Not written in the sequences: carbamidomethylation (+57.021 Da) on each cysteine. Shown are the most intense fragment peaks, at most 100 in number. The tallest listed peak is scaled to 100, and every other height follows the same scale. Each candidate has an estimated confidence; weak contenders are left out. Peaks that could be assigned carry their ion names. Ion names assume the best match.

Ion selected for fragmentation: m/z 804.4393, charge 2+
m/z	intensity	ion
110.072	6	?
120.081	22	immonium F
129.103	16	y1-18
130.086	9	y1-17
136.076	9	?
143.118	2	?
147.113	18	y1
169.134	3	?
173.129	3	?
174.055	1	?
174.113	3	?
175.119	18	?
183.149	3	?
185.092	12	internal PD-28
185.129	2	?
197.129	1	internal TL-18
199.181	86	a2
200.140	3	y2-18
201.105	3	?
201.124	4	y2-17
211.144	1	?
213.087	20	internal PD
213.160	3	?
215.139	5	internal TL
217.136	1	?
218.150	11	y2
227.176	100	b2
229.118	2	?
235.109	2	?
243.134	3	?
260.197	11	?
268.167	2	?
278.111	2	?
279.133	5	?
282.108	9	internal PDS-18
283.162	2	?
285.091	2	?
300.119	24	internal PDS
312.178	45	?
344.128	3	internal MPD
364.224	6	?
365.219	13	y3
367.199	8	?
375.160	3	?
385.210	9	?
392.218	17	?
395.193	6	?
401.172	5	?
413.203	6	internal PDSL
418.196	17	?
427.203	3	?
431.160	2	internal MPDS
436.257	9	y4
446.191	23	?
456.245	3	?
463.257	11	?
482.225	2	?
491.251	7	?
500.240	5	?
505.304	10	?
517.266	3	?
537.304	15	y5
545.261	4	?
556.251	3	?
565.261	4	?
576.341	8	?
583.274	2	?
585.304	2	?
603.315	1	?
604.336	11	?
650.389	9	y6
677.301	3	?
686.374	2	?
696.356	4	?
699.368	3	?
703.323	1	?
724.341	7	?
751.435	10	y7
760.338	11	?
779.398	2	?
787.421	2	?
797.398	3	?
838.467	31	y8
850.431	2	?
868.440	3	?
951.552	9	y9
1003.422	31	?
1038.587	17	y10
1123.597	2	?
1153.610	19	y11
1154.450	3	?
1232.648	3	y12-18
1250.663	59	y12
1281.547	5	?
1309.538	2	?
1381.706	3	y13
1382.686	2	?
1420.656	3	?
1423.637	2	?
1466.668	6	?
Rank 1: LLMPDSLSTLTAFAK [confident, 99%]
Modifications: none | Molecular formula: C73H122N16O22S | Calculated mass: 1606.8640 Da | Error: +0.0 ppm | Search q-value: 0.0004 | Observed mass: 1606.864 Da | Residues the ladder does not order: none

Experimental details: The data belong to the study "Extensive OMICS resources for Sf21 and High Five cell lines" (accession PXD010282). The study's record names Spodoptera frugiperda and Trichoplusia ni. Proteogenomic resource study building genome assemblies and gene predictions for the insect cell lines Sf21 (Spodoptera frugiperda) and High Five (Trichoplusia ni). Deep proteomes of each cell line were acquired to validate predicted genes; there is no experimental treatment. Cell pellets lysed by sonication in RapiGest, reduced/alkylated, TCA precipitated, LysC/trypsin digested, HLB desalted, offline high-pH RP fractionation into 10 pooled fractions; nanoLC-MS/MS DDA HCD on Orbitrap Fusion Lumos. Experimental condition: strain: Sf21; material: cells; extract: tryptic peptides, high pH reversed-phase prefractionated; method: MaxQuant Andromeda peak list, HCD FTMS. Digested with trypsin. Fragment peaks have been charge-reduced to 1+ wherever their charge could be determined.